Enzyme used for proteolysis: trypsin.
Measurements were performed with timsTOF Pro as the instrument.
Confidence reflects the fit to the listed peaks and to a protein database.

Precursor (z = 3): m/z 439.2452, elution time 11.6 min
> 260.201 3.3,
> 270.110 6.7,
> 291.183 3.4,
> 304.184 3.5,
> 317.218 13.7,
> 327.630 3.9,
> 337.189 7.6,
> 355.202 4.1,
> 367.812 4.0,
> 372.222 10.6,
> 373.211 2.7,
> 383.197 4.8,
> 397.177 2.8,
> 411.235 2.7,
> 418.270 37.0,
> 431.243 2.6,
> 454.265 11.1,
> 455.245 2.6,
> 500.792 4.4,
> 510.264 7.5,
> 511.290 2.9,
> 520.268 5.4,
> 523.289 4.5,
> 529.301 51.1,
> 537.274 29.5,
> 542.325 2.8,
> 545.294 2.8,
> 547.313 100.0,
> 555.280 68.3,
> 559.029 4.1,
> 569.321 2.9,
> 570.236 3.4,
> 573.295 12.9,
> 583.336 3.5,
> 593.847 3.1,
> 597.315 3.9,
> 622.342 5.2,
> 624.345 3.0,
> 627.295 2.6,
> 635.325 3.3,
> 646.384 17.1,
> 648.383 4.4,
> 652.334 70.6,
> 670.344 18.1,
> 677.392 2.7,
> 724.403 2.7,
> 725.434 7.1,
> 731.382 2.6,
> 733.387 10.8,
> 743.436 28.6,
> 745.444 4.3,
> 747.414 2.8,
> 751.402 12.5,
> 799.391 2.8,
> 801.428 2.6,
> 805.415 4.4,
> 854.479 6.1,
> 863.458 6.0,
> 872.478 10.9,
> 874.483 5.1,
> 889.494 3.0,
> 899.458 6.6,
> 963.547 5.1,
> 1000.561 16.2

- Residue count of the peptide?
  Residues: 12.

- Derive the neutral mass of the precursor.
  1314.714 Da, where the mass equals 3 times (m/z − 1.00728).

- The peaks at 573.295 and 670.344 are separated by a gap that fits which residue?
  The gap amounts to 97.049; the matching residue is proline (P) at residue mass 97.053.

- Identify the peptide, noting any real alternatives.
  ESVKEPVQ(deam)TGLK 99%

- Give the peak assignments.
  y2 at 260.20; y3 at 317.22; KEP-H2O internal at 337.19; KEP internal at 355.20; y7++ at 372.22; y4 at 418.27; y9++ at 500.79; y5-H2O at 529.30; a5 at 545.29; y5 at 547.31; b5-H2O at 555.28; b5 at 573.30; y11++ at 593.85; y6 at 646.38; b6-H2O at 652.33; b6 at 670.34; y7-H2O at 725.43; y7 at 743.44; b7-H2O at 751.40; y8-H2O at 854.48; y8 at 872.48; y9 at 1000.56

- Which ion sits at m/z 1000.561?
  m/z: 1000.561 | Ion: y9 | Description: the last 9 residues (KEPVQTGLK), charge 1+

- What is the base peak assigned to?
  You are looking at y5 at m/z 547.313, which corresponds to the last 5 residues (QTGLK), charge 1+.